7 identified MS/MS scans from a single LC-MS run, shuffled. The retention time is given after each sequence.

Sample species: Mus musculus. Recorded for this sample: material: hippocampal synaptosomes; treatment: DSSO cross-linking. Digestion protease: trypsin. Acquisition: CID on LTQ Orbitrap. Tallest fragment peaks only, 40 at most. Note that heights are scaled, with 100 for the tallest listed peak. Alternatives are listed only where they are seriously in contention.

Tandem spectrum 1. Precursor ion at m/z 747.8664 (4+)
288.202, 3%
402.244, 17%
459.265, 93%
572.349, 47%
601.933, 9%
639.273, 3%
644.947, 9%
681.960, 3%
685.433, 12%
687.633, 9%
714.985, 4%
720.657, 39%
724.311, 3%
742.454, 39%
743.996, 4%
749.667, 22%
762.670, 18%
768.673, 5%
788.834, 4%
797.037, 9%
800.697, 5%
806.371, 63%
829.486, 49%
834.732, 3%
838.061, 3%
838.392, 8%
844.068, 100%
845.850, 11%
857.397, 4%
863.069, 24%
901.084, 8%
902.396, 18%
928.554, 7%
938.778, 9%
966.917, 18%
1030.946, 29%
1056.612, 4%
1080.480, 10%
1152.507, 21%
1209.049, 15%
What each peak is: 288.20 [y2]; 402.24 [y3]; 459.27 [y4]; 572.35 [y5]; 685.43 [y6]; 742.45 [y7]; 829.49 [y8]; 928.55 [y9]; 1056.61 [y10]; 724.31 [b12^2+]; 788.83 [b13^2+]; 845.85 [b14^2+]; 902.40 [b15^2+]; 601.93 [b15^3+]; 966.92 [b16^2+]; 644.95 [b16^3+]; 1030.95 [b17^2+]; 687.63 [b17^3+]; 1080.48 [b18^2+]; 720.66 [b18^3+]; 749.67 [b19^3+]; 1152.51 [b20^2+]; 768.67 [b20^3+]; 1209.05 [b21^2+]; 806.37 [b21^3+]; 844.07 [b22^3+]; 863.07 [b23^3+]; 901.08 [b24^3+]; 938.78 [b25^3+]
Top hit: RVTNDARENEM(ox)DENLEQVSGIIGNLR
Estimated confidence: secure
RT (min): 107.3

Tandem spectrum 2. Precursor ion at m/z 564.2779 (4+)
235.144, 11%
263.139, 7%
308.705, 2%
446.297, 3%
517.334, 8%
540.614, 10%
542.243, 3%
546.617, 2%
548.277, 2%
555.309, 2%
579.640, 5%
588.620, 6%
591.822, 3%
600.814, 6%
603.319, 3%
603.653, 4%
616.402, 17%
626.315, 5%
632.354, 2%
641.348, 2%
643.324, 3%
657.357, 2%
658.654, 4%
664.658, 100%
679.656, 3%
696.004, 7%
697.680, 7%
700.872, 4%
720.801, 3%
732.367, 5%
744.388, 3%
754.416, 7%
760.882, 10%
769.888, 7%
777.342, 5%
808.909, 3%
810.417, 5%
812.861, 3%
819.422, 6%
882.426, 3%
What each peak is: 600.81 [y10^2+]; 657.36 [y11^2+]; 700.87 [y12^2+]; 744.39 [y13^2+]; 808.91 [y14^2+]; 882.43 [y15^2+]; 588.62 [y15^3+]; 626.32 [y16^3+]; 664.66 [y17^3+]; 697.68 [y18^3+]; 263.14 [b2]; 235.14 [a2]; 548.28 [prec-CH4SO^4+]
Top hit: YVDLM(ox)ESSIAQSIHRGFER
Estimated confidence: secure
RT (min): 98.3

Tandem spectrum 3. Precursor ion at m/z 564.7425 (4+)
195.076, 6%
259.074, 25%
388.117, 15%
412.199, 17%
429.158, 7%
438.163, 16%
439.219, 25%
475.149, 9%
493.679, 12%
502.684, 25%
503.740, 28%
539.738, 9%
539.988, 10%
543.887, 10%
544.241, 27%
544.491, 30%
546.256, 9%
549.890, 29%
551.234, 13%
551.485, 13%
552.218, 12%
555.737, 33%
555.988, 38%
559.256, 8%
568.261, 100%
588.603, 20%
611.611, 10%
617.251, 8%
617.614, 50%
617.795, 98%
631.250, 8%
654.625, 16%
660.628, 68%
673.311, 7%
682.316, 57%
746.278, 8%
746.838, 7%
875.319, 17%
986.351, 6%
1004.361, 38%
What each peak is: 439.22 [y7^2+]; 503.74 [y8^2+]; 568.26 [y9^2+]; 617.80 [y10^2+]; 412.20 [y10^3+]; 682.32 [y11^2+]; 746.84 [y12^2+]; 588.60 [y14^3+]; 617.61 [y15^3+]; 660.63 [y16^3+]; 559.26 [y9-H2O^2+]; 673.31 [y11-H2O^2+]; 259.07 [b2-H2O]; 388.12 [b3-H2O]; 429.16 [b4-CH4SO]; 475.15 [b4-H2O]; 631.25 [b5-H2O]; 746.28 [b6-H2O]; 875.32 [b7-H2O]; 438.16 [b7-H2O^2+]; 1004.36 [b8-H2O]; 502.68 [b8-H2O^2+]; 552.22 [b9-H2O^2+]
Top hit: EM(ox)ESRDEEVEEARQSC(cam)QK
Estimated confidence: secure
RT (min): 24.2

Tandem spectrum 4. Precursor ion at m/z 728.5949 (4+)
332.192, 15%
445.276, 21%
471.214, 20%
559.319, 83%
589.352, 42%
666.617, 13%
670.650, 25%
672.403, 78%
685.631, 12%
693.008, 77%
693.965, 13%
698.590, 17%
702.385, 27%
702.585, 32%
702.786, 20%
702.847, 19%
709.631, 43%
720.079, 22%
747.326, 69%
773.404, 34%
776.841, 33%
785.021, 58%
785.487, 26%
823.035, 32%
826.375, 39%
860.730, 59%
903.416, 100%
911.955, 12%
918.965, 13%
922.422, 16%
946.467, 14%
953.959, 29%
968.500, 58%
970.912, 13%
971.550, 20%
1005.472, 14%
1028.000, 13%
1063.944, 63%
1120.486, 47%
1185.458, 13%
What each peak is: 332.19 [y3]; 445.28 [y4]; 559.32 [y5]; 672.40 [y6]; 785.49 [y7]; 971.55 [y9]; 471.21 [b7^2+]; 776.84 [b13^2+]; 826.38 [b14^2+]; 970.91 [b16^2+]; 666.62 [b17^3+]; 1063.94 [b18^2+]; 709.63 [b18^3+]; 1120.49 [b19^2+]; 747.33 [b19^3+]; 785.02 [b20^3+]; 823.04 [b21^3+]; 860.73 [b22^3+]; 903.42 [b23^3+]; 922.42 [b24^3+]
Top hit: EREHNFQPGDNVEVC(cam)EGELINLQGK
Estimated confidence: secure
RT (min): 95.3

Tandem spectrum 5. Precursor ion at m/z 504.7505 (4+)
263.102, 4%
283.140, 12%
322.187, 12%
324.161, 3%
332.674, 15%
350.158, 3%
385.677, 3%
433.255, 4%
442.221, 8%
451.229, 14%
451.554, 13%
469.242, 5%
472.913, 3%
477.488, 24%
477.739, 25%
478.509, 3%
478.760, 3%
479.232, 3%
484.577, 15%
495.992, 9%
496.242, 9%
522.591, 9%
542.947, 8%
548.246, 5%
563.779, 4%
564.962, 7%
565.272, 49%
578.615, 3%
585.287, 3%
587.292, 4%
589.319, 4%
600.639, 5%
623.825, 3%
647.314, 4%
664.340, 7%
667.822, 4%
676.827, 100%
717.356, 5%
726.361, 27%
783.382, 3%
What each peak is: 322.19 [y2]; 451.23 [y3]; 565.27 [y4]; 283.14 [y4^2+]; 664.34 [y5]; 332.67 [y5^2+]; 623.83 [y10^2+]; 350.16 [b6^2+]; 385.68 [b7^2+]; 442.22 [b8^2+]; 563.78 [b10^2+]; 676.83 [b12^2+]; 451.55 [b12^3+]; 726.36 [b13^2+]; 484.58 [b13^3+]; 783.38 [b14^2+]; 522.59 [b14^3+]; 548.25 [y4-NH3]; 647.31 [y5-NH3]; 324.16 [y5-NH3^2+]; 667.82 [b12-H2O^2+]; 717.36 [b13-H2O^2+]; 263.10 [int. FD]
Top hit: GLHEFDALKDPEVNEFR
Estimated confidence: secure
RT (min): 92.7

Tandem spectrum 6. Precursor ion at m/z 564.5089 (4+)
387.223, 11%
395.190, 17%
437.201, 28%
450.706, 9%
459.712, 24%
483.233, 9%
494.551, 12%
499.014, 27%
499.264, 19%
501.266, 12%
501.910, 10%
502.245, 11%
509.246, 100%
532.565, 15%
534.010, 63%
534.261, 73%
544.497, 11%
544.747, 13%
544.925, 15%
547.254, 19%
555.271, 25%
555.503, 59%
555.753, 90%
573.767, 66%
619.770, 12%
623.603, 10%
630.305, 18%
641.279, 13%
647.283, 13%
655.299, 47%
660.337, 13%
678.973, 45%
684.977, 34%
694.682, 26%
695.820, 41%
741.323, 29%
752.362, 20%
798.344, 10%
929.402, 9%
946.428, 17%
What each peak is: 395.19 [y7^2+]; 459.71 [y8^2+]; 509.25 [y9^2+]; 573.77 [y10^2+]; 655.30 [y11^2+]; 437.20 [y11^3+]; 741.32 [y13^2+]; 494.55 [y13^3+]; 798.34 [y14^2+]; 532.57 [y14^3+]; 623.60 [y16^3+]; 647.28 [y17^3+]; 684.98 [y18^3+]; 387.22 [b4]; 547.25 [b5]; 660.34 [b6]; 946.43 [b9]; 450.71 [y8-H2O^2+]; 929.40 [b9-NH3]
Top hit: TTLAC(cam)LNGDYEVEPGHGHER
Estimated confidence: secure
RT (min): 65.2

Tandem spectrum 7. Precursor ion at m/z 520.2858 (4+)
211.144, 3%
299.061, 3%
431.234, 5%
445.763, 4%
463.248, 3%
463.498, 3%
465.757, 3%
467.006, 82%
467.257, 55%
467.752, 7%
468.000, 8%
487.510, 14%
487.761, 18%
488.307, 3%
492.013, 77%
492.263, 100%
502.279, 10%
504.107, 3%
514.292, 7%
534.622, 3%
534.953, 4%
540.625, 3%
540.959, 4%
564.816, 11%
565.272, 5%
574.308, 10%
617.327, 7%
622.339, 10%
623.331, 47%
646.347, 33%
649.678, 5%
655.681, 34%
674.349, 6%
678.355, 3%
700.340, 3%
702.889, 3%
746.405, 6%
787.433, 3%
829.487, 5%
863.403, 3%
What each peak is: 445.76 [y7^2+]; 514.29 [y8^2+]; 564.82 [y9^2+]; 646.35 [y10^2+]; 431.23 [y10^3+]; 702.89 [y11^2+]; 746.41 [y12^2+]; 540.63 [y13^3+]; 574.31 [y14^3+]; 623.33 [y15^3+]; 467.75 [y15^4+]; 655.68 [y16^3+]; 492.01 [y16^4+]; 211.14 [b2]; 674.35 [b6]; 787.43 [b7]; 540.96 [b13^3+]; 468.00 [y15^4+ isotope]; 492.26 [y16^4+ isotope]
Top hit: LPFTQSIYTHYRLPSVR
Estimated confidence: secure
RT (min): 108.9